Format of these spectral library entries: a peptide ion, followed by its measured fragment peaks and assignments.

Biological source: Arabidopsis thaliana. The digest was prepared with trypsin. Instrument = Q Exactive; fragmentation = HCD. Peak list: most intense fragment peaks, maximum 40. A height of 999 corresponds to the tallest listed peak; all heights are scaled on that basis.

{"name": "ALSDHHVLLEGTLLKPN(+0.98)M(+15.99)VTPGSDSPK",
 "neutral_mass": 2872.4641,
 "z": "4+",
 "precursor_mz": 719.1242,
 "x": [226.248, 331.198, 344.169, 380.689, 423.235, 437.234, 493.773, 558.295, 586.808, 590.280, 623.786, 628.328, 637.331, 661.302, 687.333, 693.297, 694.377, 714.376, 714.625, 714.870, 715.124, 729.724, 744.375, 760.373, 788.376, 800.922, 801.421, 813.430, 851.443, 851.946, 873.460, 879.956, 897.126, 935.472, 944.475, 973.467, 1001.016, 1044.060, 1246.566, 2939.298],
 "intensity": [999, 100, 144, 201, 125, 410, 216, 344, 179, 98, 170, 132, 130, 83, 707, 92, 131, 109, 234, 269, 290, 139, 136, 227, 122, 103, 120, 160, 91, 130, 251, 394, 194, 81, 244, 99, 142, 92, 196, 120],
 "assignment": ["", "y3", "y7 2+", "b7 2+", "", "b8 2+", "b9 2+", "b10 2+", "b11 2+", "y6", "y12 2+", "b12-H2O 2+", "b12 2+", "b6", "y7", "", "", "", "parent-H2O 4+", "parent-NH3 4+", "parent-NH3 4+ iso1", "b20 3+", "y14 2+", "b7", "y8", "y15 2+", "y15 2+ iso1", "", "y16 2+", "y16 2+ iso1", "b8", "y17 2+", "y25 3+", "y18-H2O 2+", "y18 2+", "", "y19 2+", "", "y12", ""]}
ID confidence: 95%

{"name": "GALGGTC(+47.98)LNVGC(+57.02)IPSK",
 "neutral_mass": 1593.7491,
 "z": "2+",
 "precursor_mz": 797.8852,
 "x": [175.119, 185.092, 216.098, 226.248, 234.145, 242.150, 299.172, 313.187, 331.198, 367.092, 439.230, 444.282, 452.181, 457.241, 480.176, 500.284, 544.254, 590.223, 593.261, 594.217, 604.312, 608.235, 639.345, 661.334, 693.289, 700.365, 721.319, 749.923, 760.403, 806.374, 835.361, 857.422, 874.445, 914.167, 917.408, 934.431, 987.528, 1028.544, 1138.523, 1353.614],
 "intensity": [28, 37, 25, 100, 86, 51, 30, 52, 999, 29, 41, 136, 38, 33, 94, 56, 39, 26, 47, 30, 58, 99, 44, 593, 56, 40, 110, 31, 193, 45, 44, 30, 526, 25, 27, 97, 88, 26, 46, 44],
 "assignment": ["", "int PS", "int GGT", "", "y2", "b3", "b4", "y3-H2O", "y3", "int GGTC(+47.98)", "b6-H2O", "y4", "", "b6", "int TC(+47.98)LN", "", "", "b7-H2O", "", "", "y5", "b7", "", "y6", "", "", "b8", "", "y7", "", "b9", "y8-NH3", "y8", "", "b10-NH3", "b10", "y9", "", "y10", "y13"]}
ID confidence: 90%